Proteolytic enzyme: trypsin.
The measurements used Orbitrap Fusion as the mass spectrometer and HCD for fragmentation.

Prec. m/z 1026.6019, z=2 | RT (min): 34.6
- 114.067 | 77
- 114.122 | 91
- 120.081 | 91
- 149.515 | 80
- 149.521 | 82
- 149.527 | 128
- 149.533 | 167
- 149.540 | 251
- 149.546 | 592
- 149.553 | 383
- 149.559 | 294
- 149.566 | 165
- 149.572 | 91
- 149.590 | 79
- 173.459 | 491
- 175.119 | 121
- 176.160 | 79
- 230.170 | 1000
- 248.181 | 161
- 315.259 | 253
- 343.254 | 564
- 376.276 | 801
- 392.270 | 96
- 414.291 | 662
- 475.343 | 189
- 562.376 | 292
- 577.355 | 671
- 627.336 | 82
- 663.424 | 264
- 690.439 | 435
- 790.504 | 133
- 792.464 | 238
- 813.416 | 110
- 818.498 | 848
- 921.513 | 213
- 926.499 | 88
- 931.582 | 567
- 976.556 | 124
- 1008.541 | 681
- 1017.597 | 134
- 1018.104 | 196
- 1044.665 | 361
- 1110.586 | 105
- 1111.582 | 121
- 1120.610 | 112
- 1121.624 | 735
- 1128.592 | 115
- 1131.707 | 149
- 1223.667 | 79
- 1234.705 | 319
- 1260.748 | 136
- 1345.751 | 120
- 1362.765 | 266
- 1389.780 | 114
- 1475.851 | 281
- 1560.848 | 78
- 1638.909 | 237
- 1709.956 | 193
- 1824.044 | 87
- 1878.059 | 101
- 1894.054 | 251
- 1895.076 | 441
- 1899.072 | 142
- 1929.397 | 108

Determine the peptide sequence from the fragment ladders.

The uncharged mass of the precursor at m/z 1026.6019 (2+) is 2051.189 Da.

For the y series, read from the C-terminus and start from water plus a proton (19.018):
y1 376.276: +357.258 = K(+229.16)
y2 475.343: +99.067 = V
y3 562.376: +87.033 = S
y4 663.424: +101.048 = T
y5 792.464: +129.040 = E
y6 921.513: +129.049 = E
y7 1008.541: +87.028 = S
y8 1121.624: +113.083 = L/I
y9 1234.705: +113.081 = L/I
y10 1362.765: +128.060 = Q
y11 1475.851: +113.086 = L/I
y12 1638.909: +163.058 = Y
y13 1709.956: +71.047 = A
From the final y ion to the whole peptide (MH+): 342.24 = L/I with the terminal +229.16

b series, read from the N-terminus, starting from a proton (1.007):
b1 343.254: +342.247 = L/I with the terminal +229.16
b2 414.291: +71.037 = A
b3 577.355: +163.064 = Y
b4 690.439: +113.084 = L/I
b5 818.498: +128.059 = Q
b6 931.582: +113.084 = L/I
b7 1044.665: +113.083 = L/I
b8 1131.707: +87.042 = S
b9 1260.748: +129.041 = E
b10 1389.780: +129.032 = E

The peptide comes out as (tmt)-LAYLQILSEETSVK(tmt), calculated mass 2051.192 Da. The steps do not tell L from I, so the letters chosen there are not shown by the ladders.

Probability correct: 99%
Annotated peaks:
| m/z | ion |
|---|---|
| 230.170 | cleaved tag |
| 315.259 | a1 |
| 343.254 | b1 |
| 376.276 | y1 |
| 414.291 | b2 |
| 475.343 | y2 |
| 562.376 | y3 |
| 577.355 | b3 |
| 663.424 | y4 |
| 690.439 | b4 |
| 790.504 | a5 |
| 792.464 | y5 |
| 818.498 | b5 |
| 921.513 | y6 |
| 931.582 | b6 |
| 1008.541 | y7 |
| 1017.597 | parent-18^2 |
| 1018.104 | parent-18^2 iso1 |
| 1044.665 | b7 |
| 1121.624 | y8 |
| 1131.707 | b8 |
| 1234.705 | y9 |
| 1260.748 | b9 |
| 1345.751 | y10-17 |
| 1362.765 | y10 |
| 1389.780 | b10 |
| 1475.851 | y11 |
| 1560.848 | b12-17 |
| 1638.909 | y12 |
| 1709.956 | y13 |